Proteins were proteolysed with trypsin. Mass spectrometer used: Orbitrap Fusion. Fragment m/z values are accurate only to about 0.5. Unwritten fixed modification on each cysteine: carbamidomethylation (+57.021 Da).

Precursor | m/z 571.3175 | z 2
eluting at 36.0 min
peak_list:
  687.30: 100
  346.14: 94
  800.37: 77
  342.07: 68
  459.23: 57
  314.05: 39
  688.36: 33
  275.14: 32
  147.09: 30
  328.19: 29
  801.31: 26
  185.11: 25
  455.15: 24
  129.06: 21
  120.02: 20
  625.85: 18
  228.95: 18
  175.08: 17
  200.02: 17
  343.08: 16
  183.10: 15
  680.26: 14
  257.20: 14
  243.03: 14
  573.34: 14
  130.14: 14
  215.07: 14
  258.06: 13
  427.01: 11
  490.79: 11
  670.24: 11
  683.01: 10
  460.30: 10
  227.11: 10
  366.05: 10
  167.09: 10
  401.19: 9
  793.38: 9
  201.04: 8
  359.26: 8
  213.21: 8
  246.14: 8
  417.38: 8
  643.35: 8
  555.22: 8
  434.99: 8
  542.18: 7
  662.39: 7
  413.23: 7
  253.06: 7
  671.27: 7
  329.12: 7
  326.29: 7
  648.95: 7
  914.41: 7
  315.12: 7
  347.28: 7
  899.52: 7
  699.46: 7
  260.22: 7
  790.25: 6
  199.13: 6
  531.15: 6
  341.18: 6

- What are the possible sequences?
  [Gln->pyro-Glu]-QMVLDLIAQK
Confidence: high, 99%

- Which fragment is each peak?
  129.06 is y1-H2O; 147.09 is y1; 215.07 is a2; 243.03 is b2; 275.14 is y2; 314.05 is a3; 328.19 is y3-H2O; 342.07 is b3; 346.14 is y3; 455.15 is b4; 459.23 is y4; 460.30 is y4 M+1; 542.18 is a5; 555.22 is y5-NH3; 687.30 is y6; 688.36 is y6 M+1; 800.37 is y7; 801.31 is y7 M+1; 899.52 is y8

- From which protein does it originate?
  EG:EG0003.2 protein (Fbgn0014870;psi protein) (Psi, O96828, Drosophila melanogaster), residues 287 to 296.

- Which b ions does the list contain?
  b2, b3 and b4.

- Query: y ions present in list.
  y1, y2, y3, y4, y6, y7 and y8.

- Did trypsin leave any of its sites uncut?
  No missed cleavages.